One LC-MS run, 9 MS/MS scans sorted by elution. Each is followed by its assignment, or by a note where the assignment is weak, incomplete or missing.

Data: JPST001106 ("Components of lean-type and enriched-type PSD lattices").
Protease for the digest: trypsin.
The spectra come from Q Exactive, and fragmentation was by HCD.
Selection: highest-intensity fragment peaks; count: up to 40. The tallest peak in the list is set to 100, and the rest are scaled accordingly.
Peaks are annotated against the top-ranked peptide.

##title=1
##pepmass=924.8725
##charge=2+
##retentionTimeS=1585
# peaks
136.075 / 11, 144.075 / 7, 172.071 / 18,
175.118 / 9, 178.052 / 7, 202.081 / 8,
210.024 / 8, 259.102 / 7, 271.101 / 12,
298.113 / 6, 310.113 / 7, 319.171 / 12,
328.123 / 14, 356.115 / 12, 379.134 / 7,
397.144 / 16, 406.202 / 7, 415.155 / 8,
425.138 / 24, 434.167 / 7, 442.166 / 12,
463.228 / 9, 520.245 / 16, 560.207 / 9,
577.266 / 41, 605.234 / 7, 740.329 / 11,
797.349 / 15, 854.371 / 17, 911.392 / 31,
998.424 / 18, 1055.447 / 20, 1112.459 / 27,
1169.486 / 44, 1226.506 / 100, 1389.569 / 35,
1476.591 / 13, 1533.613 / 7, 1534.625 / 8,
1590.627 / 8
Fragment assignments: nothing assigned
Best candidate: no reliable match
Observed mass: 1847.730 Da

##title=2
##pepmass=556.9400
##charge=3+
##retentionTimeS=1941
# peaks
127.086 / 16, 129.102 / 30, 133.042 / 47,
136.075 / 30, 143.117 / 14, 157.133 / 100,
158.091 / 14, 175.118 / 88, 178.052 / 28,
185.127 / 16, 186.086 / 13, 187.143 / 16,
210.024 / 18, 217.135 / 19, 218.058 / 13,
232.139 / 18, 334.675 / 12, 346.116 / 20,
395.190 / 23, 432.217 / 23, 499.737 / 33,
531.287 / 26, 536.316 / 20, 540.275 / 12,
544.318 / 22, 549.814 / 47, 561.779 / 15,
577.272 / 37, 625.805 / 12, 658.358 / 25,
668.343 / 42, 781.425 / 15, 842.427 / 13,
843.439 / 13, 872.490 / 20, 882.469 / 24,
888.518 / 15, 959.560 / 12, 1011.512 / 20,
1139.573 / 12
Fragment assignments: 133.042 is imm. C(cam) | 157.133 is a2 | 158.091 is y1-NH3 | 175.118 is y1 | 185.127 is b2 | 186.086 is int GQ | 218.058 is int C[Carbamidomethyl]G | 334.675 is y5 2+ | 346.116 is int C[Carbamidomethyl]GQ | 432.217 is y3 | 531.287 is y4 | 561.779 is y9-NH3 2+ | 625.805 is y10-NH3 2+ | 668.343 is y5 | 781.425 is y6 | 882.469 is y7 | 1011.512 is y8 | 1139.573 is y9
Best candidate: AIC[Carbamidomethyl]GQQETLHVQER [almost certain]
Modifications: carbamidomethylation on C3
Formula: C68H113N23O24S
Calculated mass: 1667.8050 Da
Precursor mass error: -4.1 ppm
Matched intensity: 52%
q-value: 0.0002
Observed mass: 1667.798 Da

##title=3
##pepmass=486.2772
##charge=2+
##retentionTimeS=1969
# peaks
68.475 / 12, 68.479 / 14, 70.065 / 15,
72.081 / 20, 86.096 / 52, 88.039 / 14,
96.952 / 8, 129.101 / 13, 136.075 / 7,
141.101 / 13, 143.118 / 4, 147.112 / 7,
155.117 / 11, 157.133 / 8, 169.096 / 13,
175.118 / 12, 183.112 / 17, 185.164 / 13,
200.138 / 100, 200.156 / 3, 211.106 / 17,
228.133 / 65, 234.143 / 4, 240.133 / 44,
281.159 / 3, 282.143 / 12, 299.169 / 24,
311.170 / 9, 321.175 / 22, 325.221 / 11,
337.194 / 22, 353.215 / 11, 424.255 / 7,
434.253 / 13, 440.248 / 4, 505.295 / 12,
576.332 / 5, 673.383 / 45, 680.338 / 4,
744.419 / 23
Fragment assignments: 70.065 is imm. P | 86.096 is imm. L/I | 129.101 is y1-H2O | 141.101 is int AP-CO | 147.112 is y1 | 169.096 is int AP | 200.138 is a2 | 211.106 is b2-NH3 | 228.133 is b2 | 234.143 is y2 | 240.133 is int APA | 281.159 is b3-H2O | 282.143 is b3-NH3 | 299.169 is b3 | 311.170 is int APAA | 321.175 is y3 | 337.194 is y7 2+ | 353.215 is int LAPA | 440.248 is int PAAIS | 505.295 is y5 | 576.332 is y6 | 673.383 is y7 | 744.419 is y8
Best candidate: NLAPAAISSK [almost certain]
Modifications: none
Formula: C42H74N12O14
Calculated mass: 970.5447 Da
Precursor mass error: -5.0 ppm
Matched intensity: 75%
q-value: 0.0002
Observed mass: 970.540 Da

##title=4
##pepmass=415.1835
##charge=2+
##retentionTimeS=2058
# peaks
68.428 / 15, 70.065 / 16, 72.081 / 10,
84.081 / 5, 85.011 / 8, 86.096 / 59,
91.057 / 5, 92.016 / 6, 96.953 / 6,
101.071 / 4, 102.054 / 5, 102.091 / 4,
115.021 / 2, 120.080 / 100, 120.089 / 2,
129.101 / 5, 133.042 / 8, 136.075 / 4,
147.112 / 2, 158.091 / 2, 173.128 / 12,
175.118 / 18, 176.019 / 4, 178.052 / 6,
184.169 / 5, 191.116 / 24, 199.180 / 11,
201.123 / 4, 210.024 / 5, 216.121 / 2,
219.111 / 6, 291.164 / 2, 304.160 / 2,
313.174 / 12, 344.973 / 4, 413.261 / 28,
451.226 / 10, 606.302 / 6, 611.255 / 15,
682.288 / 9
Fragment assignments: nothing assigned
Best candidate: no confident match
Observed mass: 828.352 Da

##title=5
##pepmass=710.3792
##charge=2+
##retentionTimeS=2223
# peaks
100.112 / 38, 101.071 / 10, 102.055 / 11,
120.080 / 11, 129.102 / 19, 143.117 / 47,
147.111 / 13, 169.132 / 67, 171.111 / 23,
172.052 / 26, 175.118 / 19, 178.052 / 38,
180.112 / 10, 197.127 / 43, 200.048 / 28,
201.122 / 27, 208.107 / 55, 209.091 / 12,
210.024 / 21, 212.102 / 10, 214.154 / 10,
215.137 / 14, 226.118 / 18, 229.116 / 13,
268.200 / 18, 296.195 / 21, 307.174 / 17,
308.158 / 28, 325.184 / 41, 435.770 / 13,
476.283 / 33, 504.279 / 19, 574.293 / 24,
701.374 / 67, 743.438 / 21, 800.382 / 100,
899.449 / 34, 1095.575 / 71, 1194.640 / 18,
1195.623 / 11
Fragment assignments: 101.071 is a1 | 102.055 is imm. E | 169.132 is int PV-CO | 175.118 is y1 | 197.127 is int PV | 208.107 is b2-H2O | 209.091 is b2-NH3 | 226.118 is b2 | 296.195 is int VPV | 307.174 is b3-H2O | 308.158 is b3-NH3 | 325.184 is b3 | 504.279 is b5-NH3 | 574.293 is y6 | 701.374 is prec-H2O 2+ | 800.382 is y8 | 899.449 is y9 | 1095.575 is y11 | 1194.640 is y12
Best candidate: QPVPVVPEGPASSR [highly likely]
Modifications: none
Formula: C62H102N18O20
Calculated mass: 1418.7518 Da
Precursor mass error: -5.6 ppm
Matched intensity: 60%
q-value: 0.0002
Observed mass: 1418.744 Da

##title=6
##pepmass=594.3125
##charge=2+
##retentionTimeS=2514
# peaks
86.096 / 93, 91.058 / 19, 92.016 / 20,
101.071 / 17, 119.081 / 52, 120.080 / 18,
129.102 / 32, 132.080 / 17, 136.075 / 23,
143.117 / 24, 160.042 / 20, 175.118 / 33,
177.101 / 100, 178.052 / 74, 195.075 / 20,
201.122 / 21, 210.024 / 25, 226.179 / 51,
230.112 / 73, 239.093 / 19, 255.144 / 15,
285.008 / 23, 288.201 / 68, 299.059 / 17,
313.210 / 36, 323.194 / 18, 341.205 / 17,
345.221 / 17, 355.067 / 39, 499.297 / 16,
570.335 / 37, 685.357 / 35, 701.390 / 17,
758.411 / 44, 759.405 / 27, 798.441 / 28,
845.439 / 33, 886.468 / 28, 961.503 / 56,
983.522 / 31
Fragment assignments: nothing assigned
Best candidate: no confident match
Observed mass: 1186.610 Da

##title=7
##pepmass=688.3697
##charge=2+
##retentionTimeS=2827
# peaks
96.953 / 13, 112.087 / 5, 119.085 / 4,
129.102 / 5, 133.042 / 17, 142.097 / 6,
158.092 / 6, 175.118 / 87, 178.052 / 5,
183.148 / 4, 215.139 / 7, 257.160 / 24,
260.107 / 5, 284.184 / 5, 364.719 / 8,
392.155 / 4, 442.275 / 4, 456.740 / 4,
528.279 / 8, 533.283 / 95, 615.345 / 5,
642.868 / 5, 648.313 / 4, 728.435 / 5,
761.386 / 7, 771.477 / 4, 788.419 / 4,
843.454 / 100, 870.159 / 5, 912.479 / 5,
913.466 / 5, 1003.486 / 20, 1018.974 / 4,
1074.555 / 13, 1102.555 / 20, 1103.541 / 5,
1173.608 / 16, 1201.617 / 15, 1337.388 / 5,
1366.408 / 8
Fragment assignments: nothing assigned
Best candidate: unidentified
Observed mass: 1374.725 Da

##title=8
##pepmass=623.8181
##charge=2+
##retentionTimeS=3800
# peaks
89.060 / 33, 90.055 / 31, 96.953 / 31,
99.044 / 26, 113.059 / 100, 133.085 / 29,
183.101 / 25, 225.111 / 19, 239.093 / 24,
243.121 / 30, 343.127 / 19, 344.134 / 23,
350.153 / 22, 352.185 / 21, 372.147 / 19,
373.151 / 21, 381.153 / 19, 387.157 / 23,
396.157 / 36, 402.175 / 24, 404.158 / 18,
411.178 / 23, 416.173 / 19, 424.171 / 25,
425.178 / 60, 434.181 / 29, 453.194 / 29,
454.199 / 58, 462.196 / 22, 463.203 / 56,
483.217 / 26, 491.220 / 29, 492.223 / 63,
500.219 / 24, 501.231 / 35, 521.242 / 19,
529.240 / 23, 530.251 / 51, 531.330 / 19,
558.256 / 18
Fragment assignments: nothing assigned
Best candidate: unknown
Observed mass: 1245.622 Da

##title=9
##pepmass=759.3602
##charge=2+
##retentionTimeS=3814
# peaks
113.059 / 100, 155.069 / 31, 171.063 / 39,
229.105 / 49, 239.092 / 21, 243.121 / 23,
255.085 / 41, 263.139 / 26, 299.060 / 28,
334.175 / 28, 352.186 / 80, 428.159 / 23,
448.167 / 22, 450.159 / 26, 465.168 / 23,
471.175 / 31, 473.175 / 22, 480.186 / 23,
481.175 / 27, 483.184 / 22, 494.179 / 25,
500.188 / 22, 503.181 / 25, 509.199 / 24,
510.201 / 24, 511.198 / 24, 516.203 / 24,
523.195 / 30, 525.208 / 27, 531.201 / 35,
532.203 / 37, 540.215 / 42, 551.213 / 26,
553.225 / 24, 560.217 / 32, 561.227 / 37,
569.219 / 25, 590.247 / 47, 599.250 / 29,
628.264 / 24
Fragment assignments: nothing assigned
Best candidate: unknown
Observed mass: 1516.706 Da